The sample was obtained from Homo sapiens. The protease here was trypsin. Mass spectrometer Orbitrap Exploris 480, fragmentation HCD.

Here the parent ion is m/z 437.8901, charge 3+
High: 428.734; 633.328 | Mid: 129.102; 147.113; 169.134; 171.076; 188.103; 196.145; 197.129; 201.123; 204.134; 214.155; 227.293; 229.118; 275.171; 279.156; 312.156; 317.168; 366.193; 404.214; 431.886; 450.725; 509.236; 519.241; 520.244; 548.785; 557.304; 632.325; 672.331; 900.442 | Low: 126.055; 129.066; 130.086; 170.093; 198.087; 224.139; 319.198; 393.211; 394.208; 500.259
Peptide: QSPVDIDTHTAK (secure)
Bonds covered: 8 of 11; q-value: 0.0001; Source protein: Carbonic anhydrase 2 (CA2, P00918); Position in protein: 28-39; Protein's organism: Homo sapiens; Neutral mass: 1310.648 Da; Order not shown by the fragments: Q1-S2, T8-H9, T10-A11
Annotation: {"129.102": "y(1)-H2O", "130.086": "y(1)-NH3", "147.113": "y(1)", "188.103": "a(2)", "198.087": "b(2)-H2O", "201.123": "y(2)-NH3", "279.156": "y(5)^2+", "312.156": "internal-PVD", "319.198": "y(3)", "366.193": "y(10)^3+", "393.211": "y(7)^2+", "394.208": "b(4)-H2O", "431.886": "p-H2O^3+", "450.725": "y(8)^2+", "500.259": "y(9)^2+", "509.236": "b(5)-H2O", "548.785": "y(10)^2+", "557.304": "y(5)", "672.331": "y(6)", "900.442": "y(8)"}
Apparently also in the isolation window: QILDEAGK (2+), giving y(2) 204.134, y(3) 275.171, y(4) 404.214, y(5) 519.241, y(6) 632.325